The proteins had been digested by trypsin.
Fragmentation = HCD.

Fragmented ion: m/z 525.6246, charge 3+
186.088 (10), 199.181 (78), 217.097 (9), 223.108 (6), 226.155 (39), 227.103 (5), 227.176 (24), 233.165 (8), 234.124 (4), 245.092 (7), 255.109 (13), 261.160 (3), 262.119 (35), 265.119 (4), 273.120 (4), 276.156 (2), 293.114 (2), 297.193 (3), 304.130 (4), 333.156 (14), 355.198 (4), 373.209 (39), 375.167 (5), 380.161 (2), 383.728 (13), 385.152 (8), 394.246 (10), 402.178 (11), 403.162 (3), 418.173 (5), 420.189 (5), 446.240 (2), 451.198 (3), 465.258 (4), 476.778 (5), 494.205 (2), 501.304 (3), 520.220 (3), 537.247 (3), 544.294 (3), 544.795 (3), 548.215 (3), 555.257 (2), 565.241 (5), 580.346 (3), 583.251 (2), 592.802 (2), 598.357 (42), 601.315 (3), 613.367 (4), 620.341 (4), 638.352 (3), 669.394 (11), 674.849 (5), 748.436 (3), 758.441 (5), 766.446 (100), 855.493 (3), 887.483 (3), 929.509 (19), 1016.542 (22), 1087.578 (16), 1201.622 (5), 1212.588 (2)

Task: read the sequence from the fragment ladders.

Precursor m/z = 525.6246, charge = 3+, neutral mass = 1573.852 Da.

With water plus a proton (19.018) as the starting point, the y ladder from the C-terminus reads:
y2 276.156: +257.138 = possibly E + K, or R + T (order not shown)
y3 373.209: +97.053 = P
y4 501.304: +128.095 = K
y5 598.357: +97.053 = P
y6 669.394: +71.037 = A
y7 766.446: +97.052 = P
y8 929.509: +163.063 = Y
y9 1016.542: +87.033 = S
y10 1087.578: +71.036 = A
y11 1201.622: +114.044 = N
MH+ - last y ion: 373.24 = unidentified residues

Partial sequence: [373.24 Da]NASYPAPKP[257.138 Da].

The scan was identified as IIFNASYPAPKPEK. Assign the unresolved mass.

Gap 373.24 -> IIF (373.237)
Gap 257.138 -> EK (257.138)
Whole peptide: calculated 1573.850 Da, measured 1573.852.

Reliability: very strong, 99%
Peak labels: y2 at 276.156 | y3 at 373.209 | y4 at 501.304 | y5 at 598.357 | y6 at 669.394 | y7 at 766.446 | y7²⁺ at 383.728 | y8 at 929.509 | y8²⁺ at 465.258 | y9 at 1016.542 | y10 at 1087.578 | y10²⁺ at 544.294 | y11 at 1201.622 | y11²⁺ at 601.315 | y12²⁺ at 674.849 | b2 at 227.176 | y3-H2O at 355.198 | y5-H2O at 580.346 | y7-H2O at 748.436 | y11-NH3²⁺ at 592.802 | a2 at 199.181 | NA internal at 186.088 | PK internal at 226.155 | PE internal at 227.103 | IF-CO internal at 233.165 | FN-CO internal at 234.124 | NAS-H2O internal at 255.109 | IF internal at 261.160 | FN internal at 262.119 | NAS internal at 273.120 | APK internal at 297.193 | FNA internal at 333.156 | PAPK internal at 394.246 | FNAS internal at 420.189 | IFNA internal at 446.240 | PAPKPE internal at 620.341 | y10²⁺ iso1 at 544.795